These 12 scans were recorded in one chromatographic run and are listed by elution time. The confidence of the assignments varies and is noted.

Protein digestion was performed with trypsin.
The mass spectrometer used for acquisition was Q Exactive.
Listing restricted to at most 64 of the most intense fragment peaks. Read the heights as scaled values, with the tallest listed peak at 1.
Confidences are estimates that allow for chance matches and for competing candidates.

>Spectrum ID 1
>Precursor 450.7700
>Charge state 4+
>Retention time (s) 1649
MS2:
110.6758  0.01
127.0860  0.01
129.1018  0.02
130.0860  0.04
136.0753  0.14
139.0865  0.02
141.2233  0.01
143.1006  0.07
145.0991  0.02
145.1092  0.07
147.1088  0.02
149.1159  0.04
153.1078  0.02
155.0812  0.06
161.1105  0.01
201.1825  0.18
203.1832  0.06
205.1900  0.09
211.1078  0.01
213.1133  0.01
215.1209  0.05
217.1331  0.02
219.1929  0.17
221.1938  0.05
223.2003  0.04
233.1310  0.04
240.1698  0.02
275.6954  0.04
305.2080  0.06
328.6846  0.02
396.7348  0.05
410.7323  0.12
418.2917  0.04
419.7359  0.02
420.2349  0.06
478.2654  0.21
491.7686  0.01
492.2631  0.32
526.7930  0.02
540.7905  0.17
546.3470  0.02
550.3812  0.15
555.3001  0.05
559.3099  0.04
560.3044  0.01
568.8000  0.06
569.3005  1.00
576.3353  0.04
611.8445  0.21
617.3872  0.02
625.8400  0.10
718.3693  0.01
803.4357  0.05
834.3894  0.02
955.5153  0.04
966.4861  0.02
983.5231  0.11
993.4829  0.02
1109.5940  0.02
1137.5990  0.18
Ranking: {"(+304.21)-DRP(+15.99)FFPGLVK(+304.21)": "30%", "(+304.21)-DRPFFP(+15.99)GLVK(+304.21)": "20%"}
Peak labels under the best match:
mz,ion
550.38,y2
275.70,y2^2
420.23,b1
576.34,b2
983.52,b5
492.26,b5^2
540.79,b6^2
1137.60,b7
569.30,b7^2
625.84,b8^2
559.31,b2-NH3
966.49,b5-NH3
560.30,b7-H2O^2
1109.59,a7
127.09,internal PG-CO
155.08,internal PG
305.21,tag ion

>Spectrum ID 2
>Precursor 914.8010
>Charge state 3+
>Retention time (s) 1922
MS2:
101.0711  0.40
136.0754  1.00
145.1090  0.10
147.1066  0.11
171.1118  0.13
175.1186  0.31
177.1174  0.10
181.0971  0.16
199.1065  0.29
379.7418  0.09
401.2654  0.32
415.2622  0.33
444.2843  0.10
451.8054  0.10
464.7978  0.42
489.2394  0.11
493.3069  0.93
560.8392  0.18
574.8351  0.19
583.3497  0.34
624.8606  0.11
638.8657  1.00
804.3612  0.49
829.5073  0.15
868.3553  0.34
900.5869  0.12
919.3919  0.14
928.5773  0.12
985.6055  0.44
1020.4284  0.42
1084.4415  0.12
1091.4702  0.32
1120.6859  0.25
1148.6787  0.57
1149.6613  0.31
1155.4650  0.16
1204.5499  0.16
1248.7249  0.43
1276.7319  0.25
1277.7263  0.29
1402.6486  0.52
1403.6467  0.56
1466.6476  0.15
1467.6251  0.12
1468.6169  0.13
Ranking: {"(+304.21)-RIPSAVGYQPTLATDM(+15.99)GTMQER": "45%", "(+304.21)-RIPSAVGYQPTLATDMGTM(+15.99)QER": "45%"}
Peak labels under the best match:
mz,ion
175.12,y1
868.36,y7
1084.44,y9
1155.47,y10
1466.65,y13
379.74,b4^2
829.51,b5
415.26,b5^2
928.58,b6
464.80,b6^2
985.61,b7
493.31,b7^2
1148.68,b8
574.84,b8^2
1276.73,b9
638.87,b9^2
804.36,y7-CH4SO
919.39,y8-CH4SO
1091.47,y10-CH4SO
1204.55,y11-CH4SO
1402.65,y13-CH4SO
900.59,a6
1248.72,a9
171.11,internal AV
181.10,internal PT-H2O
199.11,internal PT
101.07,imm(Q)
136.08,imm(Y)
1277.73,b9 13C
1403.65,y13-CH4SO 13C

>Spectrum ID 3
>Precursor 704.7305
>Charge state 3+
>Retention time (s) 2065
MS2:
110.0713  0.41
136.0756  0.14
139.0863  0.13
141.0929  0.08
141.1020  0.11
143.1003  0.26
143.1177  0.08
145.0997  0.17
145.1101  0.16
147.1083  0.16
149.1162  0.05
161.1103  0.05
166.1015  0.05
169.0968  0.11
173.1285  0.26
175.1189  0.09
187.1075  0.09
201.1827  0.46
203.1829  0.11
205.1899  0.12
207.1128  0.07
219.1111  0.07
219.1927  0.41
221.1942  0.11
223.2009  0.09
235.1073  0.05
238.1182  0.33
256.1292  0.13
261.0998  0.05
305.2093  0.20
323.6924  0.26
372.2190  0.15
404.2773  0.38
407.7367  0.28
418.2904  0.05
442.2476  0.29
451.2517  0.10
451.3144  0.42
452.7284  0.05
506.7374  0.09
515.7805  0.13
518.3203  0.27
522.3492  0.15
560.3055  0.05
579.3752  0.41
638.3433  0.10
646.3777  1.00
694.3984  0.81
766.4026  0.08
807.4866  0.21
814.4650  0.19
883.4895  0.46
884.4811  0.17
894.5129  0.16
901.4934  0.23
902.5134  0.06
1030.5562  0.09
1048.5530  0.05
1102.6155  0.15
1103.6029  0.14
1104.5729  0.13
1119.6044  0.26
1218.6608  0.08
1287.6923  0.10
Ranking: {"(+304.21)-VNQPASFAVSLN(+0.98)GAK(+304.21)": "90%"}
Peak labels:
mz,ion
451.31,y1
522.35,y2
579.38,y3
694.40,y4
807.49,y5
894.51,y6
404.28,b1
518.32,b2
646.38,b3
814.47,b5
901.49,b6
1048.55,b7
1119.60,b8
1218.66,b9
883.49,b6-H2O
884.48,b6-NH3
1030.56,b7-H2O
1287.69,b10-H2O
141.10,internal PA-CO
169.10,internal PA
187.11,internal VS
207.11,internal SF-CO
219.11,internal FA
235.11,internal SF
238.12,internal PAS-H2O
256.13,internal PAS
305.21,tag ion

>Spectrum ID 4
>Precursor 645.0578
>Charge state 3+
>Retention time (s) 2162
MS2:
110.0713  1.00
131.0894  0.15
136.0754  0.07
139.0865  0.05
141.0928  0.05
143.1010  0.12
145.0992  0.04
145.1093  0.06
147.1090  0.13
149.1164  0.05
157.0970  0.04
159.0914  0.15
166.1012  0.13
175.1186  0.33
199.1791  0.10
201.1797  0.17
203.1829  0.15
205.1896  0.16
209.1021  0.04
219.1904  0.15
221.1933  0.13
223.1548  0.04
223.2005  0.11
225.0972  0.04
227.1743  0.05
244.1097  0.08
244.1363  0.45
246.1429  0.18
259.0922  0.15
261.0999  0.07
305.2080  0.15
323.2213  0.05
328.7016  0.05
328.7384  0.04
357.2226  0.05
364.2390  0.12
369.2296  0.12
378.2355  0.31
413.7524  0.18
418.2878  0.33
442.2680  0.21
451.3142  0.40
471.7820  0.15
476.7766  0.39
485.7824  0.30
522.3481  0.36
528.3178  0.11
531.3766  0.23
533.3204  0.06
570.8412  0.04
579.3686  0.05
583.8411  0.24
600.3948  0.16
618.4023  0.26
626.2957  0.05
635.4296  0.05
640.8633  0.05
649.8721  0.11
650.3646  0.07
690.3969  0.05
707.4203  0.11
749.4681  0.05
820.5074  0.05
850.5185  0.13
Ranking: {"(+304.21)-LIAH(+15.99)AGSLTNLAK(+304.21)": "40%"}
Peak labels:
mz,ion
451.31,y1
522.35,y2
635.43,y3
749.47,y4
850.52,y5
418.29,b1
531.38,b2
378.24,b4^2
413.75,b5^2
442.27,b6^2
485.78,b7^2
649.87,b10^2
618.40,y3-NH3
369.23,b4-H2O^2
476.78,b7-H2O^2
533.32,b8-H2O^2
583.84,b9-H2O^2
640.86,b10-H2O^2
225.10,internal AH(+15.99)
110.07,imm(H)
305.21,tag ion

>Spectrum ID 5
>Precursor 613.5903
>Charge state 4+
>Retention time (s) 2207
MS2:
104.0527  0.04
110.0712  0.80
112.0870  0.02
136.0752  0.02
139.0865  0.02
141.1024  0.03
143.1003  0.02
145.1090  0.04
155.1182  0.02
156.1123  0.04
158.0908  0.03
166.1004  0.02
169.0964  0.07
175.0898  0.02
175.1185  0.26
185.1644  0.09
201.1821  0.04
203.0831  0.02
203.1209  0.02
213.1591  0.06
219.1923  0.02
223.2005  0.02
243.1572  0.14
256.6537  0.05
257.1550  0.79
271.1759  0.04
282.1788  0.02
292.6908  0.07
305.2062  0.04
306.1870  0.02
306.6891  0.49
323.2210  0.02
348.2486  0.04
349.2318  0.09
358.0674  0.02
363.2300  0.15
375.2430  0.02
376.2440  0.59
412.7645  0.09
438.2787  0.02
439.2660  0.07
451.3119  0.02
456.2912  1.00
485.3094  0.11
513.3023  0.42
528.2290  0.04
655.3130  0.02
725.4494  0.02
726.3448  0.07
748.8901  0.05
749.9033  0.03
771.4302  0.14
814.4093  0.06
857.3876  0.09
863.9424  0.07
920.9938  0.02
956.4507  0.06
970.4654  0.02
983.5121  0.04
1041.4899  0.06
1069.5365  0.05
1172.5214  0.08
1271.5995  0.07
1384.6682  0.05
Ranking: {"(+304.21)-AHVIVMAATNRPN(+0.98)SIDPALR": "95%"}
Peak labels:
mz,ion
175.12,y1
456.29,y4
771.43,y7
983.51,y9
748.89,y14^2
814.41,y15^2
863.94,y16^2
376.24,b1
513.30,b2
257.16,b2^2
306.69,b3^2
725.45,b4
363.23,b4^2
412.76,b5^2
158.09,y1-NH3
271.18,y2-NH3
438.28,y4-H2O
439.27,y4-NH3
348.25,a1
485.31,a2
141.10,internal PA-CO
169.10,internal PA
175.09,internal MA-CO
185.16,internal VI-CO
203.08,internal MA
213.16,internal VI
282.18,internal PAL
528.23,internal PN(+0.98)SID
104.05,imm(M)
110.07,imm(H)
112.09,imm(R-NH3)

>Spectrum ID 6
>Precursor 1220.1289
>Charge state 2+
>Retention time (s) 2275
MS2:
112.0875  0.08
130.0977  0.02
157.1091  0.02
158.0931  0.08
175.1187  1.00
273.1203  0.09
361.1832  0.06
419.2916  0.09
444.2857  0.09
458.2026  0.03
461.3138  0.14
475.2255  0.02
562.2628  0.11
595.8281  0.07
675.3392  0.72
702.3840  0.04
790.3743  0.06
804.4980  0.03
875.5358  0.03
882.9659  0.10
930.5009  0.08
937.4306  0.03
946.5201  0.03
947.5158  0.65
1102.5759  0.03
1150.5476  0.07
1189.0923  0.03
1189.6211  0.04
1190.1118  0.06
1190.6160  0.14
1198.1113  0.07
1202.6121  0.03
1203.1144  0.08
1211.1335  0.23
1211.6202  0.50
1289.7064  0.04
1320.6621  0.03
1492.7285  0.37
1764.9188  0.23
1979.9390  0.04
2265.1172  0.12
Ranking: unidentified

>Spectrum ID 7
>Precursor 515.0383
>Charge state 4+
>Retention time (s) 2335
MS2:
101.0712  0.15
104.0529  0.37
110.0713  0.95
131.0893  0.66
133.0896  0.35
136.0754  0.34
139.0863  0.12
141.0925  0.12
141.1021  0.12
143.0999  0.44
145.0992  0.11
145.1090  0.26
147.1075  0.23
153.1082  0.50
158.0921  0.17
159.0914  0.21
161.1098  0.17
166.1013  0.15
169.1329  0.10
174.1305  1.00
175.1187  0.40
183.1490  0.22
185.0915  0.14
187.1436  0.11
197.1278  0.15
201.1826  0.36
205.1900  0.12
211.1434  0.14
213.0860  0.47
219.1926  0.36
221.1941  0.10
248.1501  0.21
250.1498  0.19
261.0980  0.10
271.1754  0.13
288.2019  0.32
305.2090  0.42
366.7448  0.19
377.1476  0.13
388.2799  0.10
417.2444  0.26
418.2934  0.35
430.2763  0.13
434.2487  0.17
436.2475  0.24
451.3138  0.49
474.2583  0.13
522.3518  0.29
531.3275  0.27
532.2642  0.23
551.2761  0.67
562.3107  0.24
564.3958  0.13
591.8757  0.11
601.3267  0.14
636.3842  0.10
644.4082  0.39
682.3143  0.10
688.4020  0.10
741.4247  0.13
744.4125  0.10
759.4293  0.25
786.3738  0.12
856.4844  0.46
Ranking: {"(+304.21)-MDMSK(+304.21)PDLTAALR": "99%"}
Peak labels:
mz,ion
175.12,y1
288.20,y2
430.28,y4
531.33,y5
644.41,y6
759.43,y7
856.48,y8
688.40,y10^2
436.25,b1
551.28,b2
682.31,b3
601.33,b5^2
158.09,y1-NH3
271.18,y2-NH3
741.42,y7-H2O
636.38,y9-NH3^2
104.05,imm(M)
305.21,tag ion

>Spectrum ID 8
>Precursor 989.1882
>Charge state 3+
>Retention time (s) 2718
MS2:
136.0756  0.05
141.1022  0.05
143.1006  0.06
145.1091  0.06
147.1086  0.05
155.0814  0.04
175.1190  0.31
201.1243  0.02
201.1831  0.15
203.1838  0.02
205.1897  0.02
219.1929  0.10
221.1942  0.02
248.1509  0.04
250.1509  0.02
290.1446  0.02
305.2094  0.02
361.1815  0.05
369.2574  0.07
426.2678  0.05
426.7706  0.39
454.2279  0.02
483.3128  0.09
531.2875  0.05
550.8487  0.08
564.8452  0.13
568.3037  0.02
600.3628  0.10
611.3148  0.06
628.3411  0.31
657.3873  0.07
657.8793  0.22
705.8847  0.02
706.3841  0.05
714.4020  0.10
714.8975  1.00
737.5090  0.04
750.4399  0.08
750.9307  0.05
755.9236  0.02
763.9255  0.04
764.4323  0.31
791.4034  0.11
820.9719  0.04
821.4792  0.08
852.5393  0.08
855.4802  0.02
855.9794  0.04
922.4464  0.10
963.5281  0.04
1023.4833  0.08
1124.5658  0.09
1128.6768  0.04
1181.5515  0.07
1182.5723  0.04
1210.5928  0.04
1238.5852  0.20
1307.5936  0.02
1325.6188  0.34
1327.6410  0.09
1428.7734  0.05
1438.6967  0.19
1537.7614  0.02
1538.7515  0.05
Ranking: {"(+304.21)-K(+304.21)DLYANN(+0.98)VLSGGTTMYPGIADR": "60%", "(+304.21)-K(+304.21)DLYAN(+0.98)NVLSGGTTMYPGIADR": "35%"}
Peak labels under the best match:
mz,ion
175.12,y1
290.14,y2
361.18,y3
531.29,y5
628.34,y6
791.40,y7
922.45,y8
1023.48,y9
1181.55,y11
1238.59,y12
1325.62,y13
1438.70,y14
1537.76,y15
737.51,b1
369.26,b1^2
852.54,b2
426.77,b2^2
483.31,b3^2
1128.68,b4
564.85,b4^2
600.36,b5^2
657.39,b6^2
1428.77,b7
714.90,b7^2
764.43,b8^2
820.97,b9^2
611.31,y6-NH3
1307.59,y13-H2O
705.88,b7-H2O^2
706.38,b7-NH3^2
755.92,b8-NH3^2
855.48,b10-H2O^2
855.98,b10-NH3^2
963.53,b13-NH3^2
155.08,internal PG
201.12,internal LS
454.23,internal PGIAD
136.08,imm(Y)
305.21,tag ion
821.48,b9^2 13C

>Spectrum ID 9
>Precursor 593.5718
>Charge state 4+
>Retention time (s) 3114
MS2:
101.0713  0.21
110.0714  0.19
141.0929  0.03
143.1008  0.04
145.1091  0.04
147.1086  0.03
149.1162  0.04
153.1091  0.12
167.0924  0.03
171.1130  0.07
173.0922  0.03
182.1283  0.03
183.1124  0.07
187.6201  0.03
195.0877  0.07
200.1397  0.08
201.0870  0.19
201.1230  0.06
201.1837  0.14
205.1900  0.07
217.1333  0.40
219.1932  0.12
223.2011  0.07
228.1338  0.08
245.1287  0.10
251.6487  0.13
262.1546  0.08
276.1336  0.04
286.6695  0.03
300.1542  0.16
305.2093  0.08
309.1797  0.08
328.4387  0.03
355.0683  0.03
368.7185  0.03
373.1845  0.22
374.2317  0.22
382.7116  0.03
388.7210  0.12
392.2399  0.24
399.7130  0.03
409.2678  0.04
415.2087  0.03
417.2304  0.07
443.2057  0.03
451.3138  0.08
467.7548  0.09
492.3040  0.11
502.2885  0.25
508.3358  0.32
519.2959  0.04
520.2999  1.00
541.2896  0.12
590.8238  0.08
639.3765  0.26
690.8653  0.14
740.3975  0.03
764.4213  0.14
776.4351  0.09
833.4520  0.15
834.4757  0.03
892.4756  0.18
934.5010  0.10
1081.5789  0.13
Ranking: {"(+304.21)-SQPFQVAEVFTGHMGK(+304.21)": "99%"}
Peak labels:
mz,ion
451.31,y1
508.34,y2
639.38,y3
776.44,y4
388.72,y4^2
833.45,y5
417.23,y5^2
934.50,y6
467.75,y6^2
1081.58,y7
541.29,y7^2
590.82,y8^2
690.87,y10^2
740.40,y11^2
392.24,b1
520.30,b2
764.42,b4
892.48,b5
502.29,b2-H2O
492.30,a2
167.09,internal GH-CO
171.11,internal VA
173.09,internal AE-CO
195.09,internal GH
200.14,internal QV-CO
201.09,internal AE
217.13,internal PF-CO
228.13,internal QV
245.13,internal PF
276.13,internal FQ
300.15,internal VAE
373.18,internal QPF
101.07,imm(Q)
110.07,imm(H)
305.21,tag ion

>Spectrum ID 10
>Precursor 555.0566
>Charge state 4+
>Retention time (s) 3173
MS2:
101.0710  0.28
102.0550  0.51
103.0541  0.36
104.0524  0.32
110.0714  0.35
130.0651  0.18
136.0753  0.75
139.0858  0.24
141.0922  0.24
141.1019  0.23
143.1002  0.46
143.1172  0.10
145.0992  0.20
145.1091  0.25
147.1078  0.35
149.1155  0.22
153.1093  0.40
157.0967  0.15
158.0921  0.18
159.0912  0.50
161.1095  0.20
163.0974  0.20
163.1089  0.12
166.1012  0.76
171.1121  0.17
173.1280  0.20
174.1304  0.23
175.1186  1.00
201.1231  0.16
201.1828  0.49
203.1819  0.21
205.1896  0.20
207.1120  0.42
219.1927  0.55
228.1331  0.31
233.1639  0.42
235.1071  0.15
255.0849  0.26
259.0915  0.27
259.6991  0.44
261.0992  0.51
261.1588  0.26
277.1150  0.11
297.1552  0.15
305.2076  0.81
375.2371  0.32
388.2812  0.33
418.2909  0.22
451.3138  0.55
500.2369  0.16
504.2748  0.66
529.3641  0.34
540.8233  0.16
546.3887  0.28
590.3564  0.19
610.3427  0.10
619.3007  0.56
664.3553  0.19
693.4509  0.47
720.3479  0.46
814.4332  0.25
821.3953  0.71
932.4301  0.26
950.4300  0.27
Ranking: {"K(+304.21)LFIGGLSFETTDESLR": "80%", "(+304.21)-KLFIGGLSFETTDESLR": "20%"}
Peak labels under the best match:
mz,ion
175.12,y1
375.24,y3
504.27,y4
619.30,y5
720.35,y6
821.40,y7
950.43,y8
546.39,b2
693.45,b3
158.09,y1-NH3
932.43,y8-H2O
529.36,b2-NH3
228.13,internal IGG
102.06,imm(E)

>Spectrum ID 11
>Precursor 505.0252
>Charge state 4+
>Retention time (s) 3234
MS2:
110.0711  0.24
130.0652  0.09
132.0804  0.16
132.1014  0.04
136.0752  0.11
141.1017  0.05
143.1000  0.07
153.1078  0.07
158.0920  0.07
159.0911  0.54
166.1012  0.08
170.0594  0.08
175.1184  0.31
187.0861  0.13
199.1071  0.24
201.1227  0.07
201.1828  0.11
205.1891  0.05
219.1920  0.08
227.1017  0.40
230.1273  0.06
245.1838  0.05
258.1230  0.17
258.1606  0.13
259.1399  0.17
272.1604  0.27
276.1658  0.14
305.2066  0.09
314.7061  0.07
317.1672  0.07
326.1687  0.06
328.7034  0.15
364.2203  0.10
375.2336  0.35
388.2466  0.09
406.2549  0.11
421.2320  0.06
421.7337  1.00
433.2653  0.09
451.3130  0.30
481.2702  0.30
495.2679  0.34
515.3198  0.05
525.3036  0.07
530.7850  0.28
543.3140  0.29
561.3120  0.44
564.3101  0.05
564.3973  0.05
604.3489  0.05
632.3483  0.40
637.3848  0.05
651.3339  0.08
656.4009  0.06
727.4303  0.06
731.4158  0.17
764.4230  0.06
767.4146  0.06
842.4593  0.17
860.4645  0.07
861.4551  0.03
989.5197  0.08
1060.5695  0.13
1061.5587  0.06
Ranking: unassigned

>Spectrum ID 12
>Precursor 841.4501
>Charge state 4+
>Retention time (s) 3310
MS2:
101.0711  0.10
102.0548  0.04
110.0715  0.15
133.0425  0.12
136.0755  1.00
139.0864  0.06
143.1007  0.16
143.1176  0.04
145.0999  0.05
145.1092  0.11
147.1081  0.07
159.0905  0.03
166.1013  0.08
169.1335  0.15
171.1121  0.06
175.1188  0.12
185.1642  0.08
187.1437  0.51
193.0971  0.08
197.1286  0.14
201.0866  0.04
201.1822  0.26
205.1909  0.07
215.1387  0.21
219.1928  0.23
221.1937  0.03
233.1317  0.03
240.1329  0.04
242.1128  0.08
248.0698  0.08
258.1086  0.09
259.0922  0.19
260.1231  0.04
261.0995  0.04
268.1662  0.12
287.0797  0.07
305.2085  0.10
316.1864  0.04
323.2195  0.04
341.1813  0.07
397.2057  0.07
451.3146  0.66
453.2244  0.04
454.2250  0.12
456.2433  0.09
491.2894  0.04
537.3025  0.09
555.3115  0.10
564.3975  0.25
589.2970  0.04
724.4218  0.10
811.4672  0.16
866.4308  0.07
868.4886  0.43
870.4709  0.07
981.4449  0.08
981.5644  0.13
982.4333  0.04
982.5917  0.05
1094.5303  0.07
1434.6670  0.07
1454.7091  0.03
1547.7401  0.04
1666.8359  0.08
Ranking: {"TLTGTVIDSGDGVTHVIPVAEGYVIGSC(+57.02)IK(+304.21)": "90%"}
Peak labels:
mz,ion
451.31,y1
564.40,y2
724.42,y3
811.47,y4
868.49,y5
981.56,y6
491.29,y6^2
215.14,b2
316.19,b3
1454.71,b15
1666.84,b17
197.13,b2-H2O
456.24,b5-H2O
555.31,b6-H2O
870.47,b9-H2O
187.14,a2
143.12,internal VA-CO
171.11,internal VA
201.09,internal AE
242.11,internal TGT-H2O
248.07,internal SC(+57.02)
258.11,internal AEG
260.12,internal TGT
268.17,internal PVA
397.21,internal PVAE
454.23,internal PVAEG
102.05,imm(E)
110.07,imm(H)
133.04,imm(C(cam))
136.08,imm(Y)